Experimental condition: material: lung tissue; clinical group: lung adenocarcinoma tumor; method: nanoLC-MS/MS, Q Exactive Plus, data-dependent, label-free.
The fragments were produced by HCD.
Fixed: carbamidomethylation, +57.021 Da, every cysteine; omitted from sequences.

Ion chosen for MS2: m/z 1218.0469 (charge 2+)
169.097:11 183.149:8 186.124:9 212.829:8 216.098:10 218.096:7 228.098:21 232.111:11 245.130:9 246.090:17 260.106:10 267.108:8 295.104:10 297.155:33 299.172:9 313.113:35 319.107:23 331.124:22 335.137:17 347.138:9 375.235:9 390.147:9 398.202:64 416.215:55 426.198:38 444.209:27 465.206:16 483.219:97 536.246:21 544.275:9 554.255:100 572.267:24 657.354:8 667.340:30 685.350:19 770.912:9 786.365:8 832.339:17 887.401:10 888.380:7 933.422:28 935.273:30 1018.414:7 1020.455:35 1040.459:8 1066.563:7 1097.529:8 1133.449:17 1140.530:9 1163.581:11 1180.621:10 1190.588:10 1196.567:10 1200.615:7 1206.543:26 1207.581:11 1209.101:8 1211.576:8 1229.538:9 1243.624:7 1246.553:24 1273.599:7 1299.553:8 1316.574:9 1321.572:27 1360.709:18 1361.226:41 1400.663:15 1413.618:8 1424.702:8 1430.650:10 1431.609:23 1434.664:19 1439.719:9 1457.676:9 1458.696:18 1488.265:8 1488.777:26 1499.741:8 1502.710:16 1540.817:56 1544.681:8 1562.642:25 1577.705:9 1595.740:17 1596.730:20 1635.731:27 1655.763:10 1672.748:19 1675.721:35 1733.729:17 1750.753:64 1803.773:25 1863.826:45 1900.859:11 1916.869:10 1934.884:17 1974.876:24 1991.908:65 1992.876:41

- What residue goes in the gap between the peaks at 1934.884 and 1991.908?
  The peaks are 57.024 apart, matching glycine (G) with residue mass 57.021.

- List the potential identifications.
  1. EGSGIGAIDSNLDWSHNFTNMLG (prob. 99%)

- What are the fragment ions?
  216.10 -> int TN, 218.10 -> int NM-CO, 245.13 -> int ML, 246.09 -> int NM, 299.17 -> int GIGA, 313.11 -> b4-H2O, 331.12 -> b4, 347.14 -> int TNM, 416.22 -> a5, 426.20 -> b5-H2O, 444.21 -> b5, 483.22 -> b6-H2O, 544.28 -> a7, 554.26 -> b7-H2O, 572.27 -> b7, 657.35 -> a8, 667.34 -> b8-H2O, 685.35 -> b8, 887.40 -> b10, 933.42 -> y8, 1020.46 -> y9, 1097.53 -> b12-NH3, 1206.54 -> y10, 1211.58 -> b13-H2O, 1321.57 -> y11, 1434.66 -> y12, 1635.73 -> y14, 1733.73 -> y15-NH3, 1750.75 -> y15, 1863.83 -> y16, 1900.86 -> b18, 1916.87 -> y17-H2O, 1934.88 -> y17, 1974.88 -> y18-NH3, 1991.91 -> y18

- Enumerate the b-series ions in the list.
  b4, b5, b7, b8, b10 and b18.

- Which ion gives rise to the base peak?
  Identity of m/z 554.255: b7-H2O - the first 7 residues (EGSGIGA), charge 1+ after loss of water.